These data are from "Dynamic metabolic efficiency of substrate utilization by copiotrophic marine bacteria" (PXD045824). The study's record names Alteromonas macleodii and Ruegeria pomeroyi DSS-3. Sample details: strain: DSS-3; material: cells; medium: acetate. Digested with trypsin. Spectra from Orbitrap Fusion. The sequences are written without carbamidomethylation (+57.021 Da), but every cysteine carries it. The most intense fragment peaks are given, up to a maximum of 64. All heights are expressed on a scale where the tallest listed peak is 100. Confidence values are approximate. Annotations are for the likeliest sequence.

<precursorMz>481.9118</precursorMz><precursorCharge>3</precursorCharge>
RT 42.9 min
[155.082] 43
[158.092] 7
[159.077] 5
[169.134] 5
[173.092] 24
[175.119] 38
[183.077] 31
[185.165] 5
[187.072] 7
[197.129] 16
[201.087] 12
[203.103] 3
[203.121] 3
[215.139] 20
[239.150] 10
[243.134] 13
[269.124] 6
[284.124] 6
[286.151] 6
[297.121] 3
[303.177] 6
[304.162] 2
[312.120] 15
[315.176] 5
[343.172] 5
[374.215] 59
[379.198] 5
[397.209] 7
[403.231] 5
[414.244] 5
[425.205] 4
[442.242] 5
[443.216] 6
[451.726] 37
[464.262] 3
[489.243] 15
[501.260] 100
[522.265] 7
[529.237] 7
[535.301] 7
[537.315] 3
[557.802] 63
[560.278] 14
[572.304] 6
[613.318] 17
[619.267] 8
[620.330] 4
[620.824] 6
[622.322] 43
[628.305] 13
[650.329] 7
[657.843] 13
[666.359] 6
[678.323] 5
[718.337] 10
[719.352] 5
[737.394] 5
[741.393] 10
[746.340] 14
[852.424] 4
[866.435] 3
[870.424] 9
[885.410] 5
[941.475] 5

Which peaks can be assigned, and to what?
175.119 y1, 303.177 y2, 374.215 y3, 489.243 y4, 560.278 y5, 746.340 y7, 451.726 y8²⁺, 501.260 y9²⁺, 557.802 y10²⁺, 622.322 y11²⁺, 657.843 y12²⁺, 201.087 b2, 443.216 b4, 158.092 y1-NH3, 286.151 y2-NH3, 885.410 y8-NH3, 613.318 y11-H2O²⁺, 183.077 b2-H2O, 312.120 b3-H2O, 425.205 b4-H2O, 737.394 b7-H2O, 866.435 b8-H2O, 173.092 a2, 159.077 internal GE-CO, 187.072 internal GE, 215.139 internal EI-CO, 243.134 internal EI, 343.172 internal RGE, 442.242 internal VRGE

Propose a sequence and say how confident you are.
EAEIVRGEADAQR
Confidence: confident, 99%
Close rivals: n/a

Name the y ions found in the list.
y1, y2, y3, y4, y5, y7, y8, y9, y10, y11 and y12.

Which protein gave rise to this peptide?
Protein HflC (hflC, Q5LTT2, Ruegeria pomeroyi), residues 224 to 236.

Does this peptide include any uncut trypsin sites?
Number missed: 1, directly after R6.

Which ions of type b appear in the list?
b2 and b4.